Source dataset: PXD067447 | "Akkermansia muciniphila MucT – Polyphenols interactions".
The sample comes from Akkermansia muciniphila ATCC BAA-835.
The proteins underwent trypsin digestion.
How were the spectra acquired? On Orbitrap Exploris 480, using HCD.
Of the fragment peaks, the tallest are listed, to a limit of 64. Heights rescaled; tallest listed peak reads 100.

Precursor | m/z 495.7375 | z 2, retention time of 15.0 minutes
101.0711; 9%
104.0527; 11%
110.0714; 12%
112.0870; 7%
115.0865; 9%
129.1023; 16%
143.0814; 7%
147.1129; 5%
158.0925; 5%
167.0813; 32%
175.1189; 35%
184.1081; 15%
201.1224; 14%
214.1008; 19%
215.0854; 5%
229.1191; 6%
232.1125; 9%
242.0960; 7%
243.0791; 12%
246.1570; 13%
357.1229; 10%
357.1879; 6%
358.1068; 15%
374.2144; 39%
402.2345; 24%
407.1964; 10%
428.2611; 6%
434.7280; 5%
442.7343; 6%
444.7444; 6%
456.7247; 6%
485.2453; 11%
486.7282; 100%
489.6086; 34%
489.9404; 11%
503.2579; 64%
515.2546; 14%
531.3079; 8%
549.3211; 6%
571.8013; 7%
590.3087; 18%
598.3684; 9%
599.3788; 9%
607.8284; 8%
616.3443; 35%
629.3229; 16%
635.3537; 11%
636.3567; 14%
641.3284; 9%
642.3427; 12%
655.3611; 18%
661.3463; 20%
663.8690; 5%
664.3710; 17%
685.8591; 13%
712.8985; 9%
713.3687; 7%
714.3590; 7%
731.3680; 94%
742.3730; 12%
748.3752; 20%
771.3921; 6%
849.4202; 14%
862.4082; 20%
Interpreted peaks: [(175.12, "y1"), (246.16, "y2"), (374.21, "y3"), (503.26, "y4"), (616.34, "y5"), (731.37, "y6"), (862.41, "y7"), (158.09, "y1-NH3"), (357.19, "y3-NH3"), (485.25, "y4-H2O"), (242.10, "b2-H2O"), (243.08, "b2-NH3"), (357.12, "b3-H2O"), (358.11, "b3-NH3"), (101.07, "a1"), (232.11, "a2"), (486.73, "prec-H2O++"), (201.12, "int DL-CO"), (229.12, "int DL"), (104.05, "Imm-M"), (112.09, "Imm-R-NH3")]
Likeliest peptide: QMDLEQAR, 99%
Calculated mass: 989.4600 Da | Precursor error: +0.4 ppm | Explained intensity: 50% | Backbone bonds with an ion: 7 of 7 | Protein match: HlyD family efflux transporter periplasmic adaptor subunit (Amuc_0694, B2UPZ6) | Measured neutral mass: 989.460 Da | Order not shown by the fragments: none